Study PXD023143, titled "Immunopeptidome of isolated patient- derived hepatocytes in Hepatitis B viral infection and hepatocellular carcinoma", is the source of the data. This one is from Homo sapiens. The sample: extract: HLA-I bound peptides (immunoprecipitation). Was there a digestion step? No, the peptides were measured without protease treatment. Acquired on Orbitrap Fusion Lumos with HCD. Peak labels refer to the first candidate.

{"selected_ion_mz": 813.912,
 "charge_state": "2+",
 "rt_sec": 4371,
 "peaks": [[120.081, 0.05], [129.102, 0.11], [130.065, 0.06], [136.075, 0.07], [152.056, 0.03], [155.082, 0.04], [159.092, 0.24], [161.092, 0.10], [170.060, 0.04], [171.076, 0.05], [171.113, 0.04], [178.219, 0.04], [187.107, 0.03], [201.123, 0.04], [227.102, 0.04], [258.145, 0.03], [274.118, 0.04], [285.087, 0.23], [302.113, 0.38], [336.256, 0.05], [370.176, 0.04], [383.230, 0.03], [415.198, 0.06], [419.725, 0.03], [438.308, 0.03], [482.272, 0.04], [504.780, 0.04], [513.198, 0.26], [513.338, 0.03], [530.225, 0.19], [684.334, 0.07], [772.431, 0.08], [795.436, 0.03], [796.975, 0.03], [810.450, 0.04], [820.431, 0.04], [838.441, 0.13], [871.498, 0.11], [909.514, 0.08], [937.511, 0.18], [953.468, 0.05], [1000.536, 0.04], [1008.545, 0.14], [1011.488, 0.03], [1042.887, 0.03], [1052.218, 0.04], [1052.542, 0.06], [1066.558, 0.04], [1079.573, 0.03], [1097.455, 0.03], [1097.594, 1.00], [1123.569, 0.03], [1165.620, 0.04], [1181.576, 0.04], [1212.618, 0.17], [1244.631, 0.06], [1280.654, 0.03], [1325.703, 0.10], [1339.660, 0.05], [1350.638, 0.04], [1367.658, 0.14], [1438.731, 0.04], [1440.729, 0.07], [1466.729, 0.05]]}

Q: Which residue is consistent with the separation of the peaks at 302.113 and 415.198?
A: The distance between the peaks is 113.085, which fits the residue mass of leucine or isoleucine (L/I), 113.084.

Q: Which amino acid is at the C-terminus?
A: Alanine [A].

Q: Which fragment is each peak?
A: 161.092 y2; 772.431 y8; 871.498 y9; 1000.536 y10; 1097.594 y11; 1212.618 y12; 1325.703 y13; 1440.729 y14; 302.113 b2; 415.198 b3; 530.225 b4; 1011.488 b8; 1367.658 b12; 684.334 b12++; 1466.729 b13; 1079.573 y11-H2O; 1350.638 b12-NH3; 274.118 a2; 1339.660 a12; 1438.731 a13; 171.113 internal AV; 227.102 internal PE; 258.145 internal SAV; 482.272 internal PEVR; 159.092 immonium W

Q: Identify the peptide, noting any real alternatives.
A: WDLDPEVRPTSAVAA
Estimated probability: 99%

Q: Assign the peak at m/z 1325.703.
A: m/z 1325.703 is due to y13, that is, the last 13 residues (LDPEVRPTSAVAA), charge 1+.

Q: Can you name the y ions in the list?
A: y2, y8, y9, y10, y11, y12, y13 and y14.